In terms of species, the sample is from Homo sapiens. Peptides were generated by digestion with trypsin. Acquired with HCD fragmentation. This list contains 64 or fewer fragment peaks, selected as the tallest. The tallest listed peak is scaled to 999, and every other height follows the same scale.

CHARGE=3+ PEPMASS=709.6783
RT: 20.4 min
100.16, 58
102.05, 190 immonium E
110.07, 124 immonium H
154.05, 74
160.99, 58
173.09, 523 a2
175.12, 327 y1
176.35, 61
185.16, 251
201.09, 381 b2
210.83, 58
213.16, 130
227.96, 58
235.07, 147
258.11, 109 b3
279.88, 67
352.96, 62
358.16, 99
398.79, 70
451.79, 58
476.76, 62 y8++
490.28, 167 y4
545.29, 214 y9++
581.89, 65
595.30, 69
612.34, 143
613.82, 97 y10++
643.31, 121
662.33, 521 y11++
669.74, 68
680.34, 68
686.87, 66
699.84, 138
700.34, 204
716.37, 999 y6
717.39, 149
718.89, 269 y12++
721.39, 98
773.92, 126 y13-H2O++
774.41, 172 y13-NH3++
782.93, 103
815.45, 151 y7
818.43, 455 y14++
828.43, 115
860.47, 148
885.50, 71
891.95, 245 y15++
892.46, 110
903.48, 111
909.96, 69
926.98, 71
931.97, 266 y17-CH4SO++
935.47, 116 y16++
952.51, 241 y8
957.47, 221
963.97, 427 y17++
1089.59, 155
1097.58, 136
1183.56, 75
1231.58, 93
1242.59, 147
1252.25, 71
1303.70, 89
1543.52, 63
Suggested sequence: AEGSM(ox)AQLPHHHVPEPAFR, 0.99
Modifications: oxidation on M5
Theoretical neutral mass: 2126.0116 Da
Protein match: Rho guanine nucleotide exchange factor 37 (ARHGEF37, A1IGU5)
Organism: Homo sapiens
Observed mass: 2126.013 Da